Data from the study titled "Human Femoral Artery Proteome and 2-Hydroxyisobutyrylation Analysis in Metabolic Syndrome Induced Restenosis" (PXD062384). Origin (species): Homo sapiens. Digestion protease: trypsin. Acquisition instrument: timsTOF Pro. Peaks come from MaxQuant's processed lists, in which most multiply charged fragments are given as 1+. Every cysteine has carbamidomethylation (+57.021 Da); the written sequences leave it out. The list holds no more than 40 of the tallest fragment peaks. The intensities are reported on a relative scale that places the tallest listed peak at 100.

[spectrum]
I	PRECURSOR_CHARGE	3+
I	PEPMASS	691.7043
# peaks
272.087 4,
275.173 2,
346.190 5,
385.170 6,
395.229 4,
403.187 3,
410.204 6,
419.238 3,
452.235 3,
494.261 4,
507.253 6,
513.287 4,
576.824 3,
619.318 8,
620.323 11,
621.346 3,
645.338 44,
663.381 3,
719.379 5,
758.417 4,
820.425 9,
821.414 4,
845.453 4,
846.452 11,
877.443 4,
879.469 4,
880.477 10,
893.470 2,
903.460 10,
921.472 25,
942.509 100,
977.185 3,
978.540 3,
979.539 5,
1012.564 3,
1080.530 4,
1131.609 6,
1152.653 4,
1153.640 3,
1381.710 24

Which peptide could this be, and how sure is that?
PSPQPLAETPIPSLPEFPR, 99%

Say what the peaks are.
395.229 = internal PIPS; 410.204 = b4; 419.238 = y3; 507.253 = b5; 576.824 = y10(2+); 645.338 = y5; 758.417 = y6; 820.425 = b8; 845.453 = y7; 893.470 = a9; 903.460 = b9-H2O; 921.472 = b9; 942.509 = y8; 979.539 = y18-H2O(2+); 1131.609 = b11; 1152.653 = y10

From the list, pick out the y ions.
y3, y5, y6, y7, y8 and y10.